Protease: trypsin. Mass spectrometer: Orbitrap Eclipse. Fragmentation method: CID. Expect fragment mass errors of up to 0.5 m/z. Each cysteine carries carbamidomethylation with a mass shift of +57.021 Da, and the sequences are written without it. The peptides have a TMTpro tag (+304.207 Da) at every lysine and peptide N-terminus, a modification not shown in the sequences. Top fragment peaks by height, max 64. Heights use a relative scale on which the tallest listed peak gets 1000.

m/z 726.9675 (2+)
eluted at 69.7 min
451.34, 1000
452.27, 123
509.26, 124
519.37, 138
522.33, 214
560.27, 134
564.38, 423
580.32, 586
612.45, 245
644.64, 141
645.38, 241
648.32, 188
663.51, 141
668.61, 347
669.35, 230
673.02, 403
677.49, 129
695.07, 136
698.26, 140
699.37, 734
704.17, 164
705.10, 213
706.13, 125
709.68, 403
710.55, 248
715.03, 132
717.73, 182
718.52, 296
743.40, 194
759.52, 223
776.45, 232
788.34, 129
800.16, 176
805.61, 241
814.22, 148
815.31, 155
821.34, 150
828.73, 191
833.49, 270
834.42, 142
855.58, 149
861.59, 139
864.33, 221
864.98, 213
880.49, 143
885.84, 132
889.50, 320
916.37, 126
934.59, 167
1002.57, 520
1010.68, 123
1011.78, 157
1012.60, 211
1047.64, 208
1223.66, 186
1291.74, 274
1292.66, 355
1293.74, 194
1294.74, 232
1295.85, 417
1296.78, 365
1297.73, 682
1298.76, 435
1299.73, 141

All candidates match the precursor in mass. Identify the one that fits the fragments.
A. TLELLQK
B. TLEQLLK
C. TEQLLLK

Option B.

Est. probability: 99%
Ions assigned: 451.34 = y1; 452.27 = y1 13C; 519.37 = b2; 564.38 = y2; 648.32 = b3; 677.49 = y3; 776.45 = b4; 805.61 = y4; 889.50 = b5; 934.59 = y5; 1002.57 = b6; 1047.64 = y6